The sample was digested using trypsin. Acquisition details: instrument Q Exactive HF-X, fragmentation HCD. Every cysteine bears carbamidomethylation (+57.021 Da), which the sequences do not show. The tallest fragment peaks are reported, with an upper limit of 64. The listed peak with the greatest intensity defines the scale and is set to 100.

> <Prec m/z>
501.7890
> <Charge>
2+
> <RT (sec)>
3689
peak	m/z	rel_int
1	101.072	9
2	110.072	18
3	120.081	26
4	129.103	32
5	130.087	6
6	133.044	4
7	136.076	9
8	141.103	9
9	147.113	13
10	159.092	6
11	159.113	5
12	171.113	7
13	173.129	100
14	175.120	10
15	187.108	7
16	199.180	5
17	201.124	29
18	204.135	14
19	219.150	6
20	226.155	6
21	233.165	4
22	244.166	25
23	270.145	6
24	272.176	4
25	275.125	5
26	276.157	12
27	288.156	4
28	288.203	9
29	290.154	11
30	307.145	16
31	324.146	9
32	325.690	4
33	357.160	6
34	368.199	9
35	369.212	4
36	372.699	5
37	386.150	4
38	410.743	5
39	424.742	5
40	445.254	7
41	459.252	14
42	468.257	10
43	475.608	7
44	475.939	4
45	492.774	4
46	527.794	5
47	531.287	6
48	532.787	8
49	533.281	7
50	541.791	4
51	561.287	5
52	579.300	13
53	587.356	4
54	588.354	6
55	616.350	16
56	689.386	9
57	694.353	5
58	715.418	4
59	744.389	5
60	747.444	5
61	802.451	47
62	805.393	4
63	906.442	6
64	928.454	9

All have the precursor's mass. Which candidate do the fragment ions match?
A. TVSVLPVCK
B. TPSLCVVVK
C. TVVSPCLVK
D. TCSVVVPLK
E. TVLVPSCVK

A, sequence TVSVLPVCK. For the b and y ions, the match counts are 7 for A, 1 for B, 4 for C, 1 for D and 3 for E.

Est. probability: 99%
Annotation: y1-H2O at 129.103 | y1-NH3 at 130.087 | imm. C(cam) at 133.044 | y1 at 147.113 | a2 at 173.129 | b2 at 201.124 | b3-H2O at 270.145 | b3 at 288.156 | y2 at 307.145 | PVC internal at 357.160 | b4-H2O at 369.212 | y5 at 616.350 | y6 at 715.418 | y7 at 802.451